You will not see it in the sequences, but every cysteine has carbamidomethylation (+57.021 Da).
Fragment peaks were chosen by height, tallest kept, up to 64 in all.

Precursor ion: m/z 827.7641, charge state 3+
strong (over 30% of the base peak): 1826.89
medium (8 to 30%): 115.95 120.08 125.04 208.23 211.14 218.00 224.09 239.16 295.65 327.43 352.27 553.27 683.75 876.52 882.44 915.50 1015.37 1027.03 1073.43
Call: SVLELIPELNEK(+8)EEAYNSLM(ox)K(+8) [0.60]
Fragment ions: 1027.03 y17^2; 1826.89 y15

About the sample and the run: The sample analysed here came from Homo sapiens. Sample conditions: strain: Jurkat T cells with heavy-labelled Raji B cells; material: PD-1-OST affinity-purified complexes from cell lysate; extract: Strep-Tactin affinity purification. Cleavage enzyme: trypsin. Acquired on Orbitrap Fusion Lumos. Fragment peaks have been charge-reduced to 1+ wherever their charge could be determined.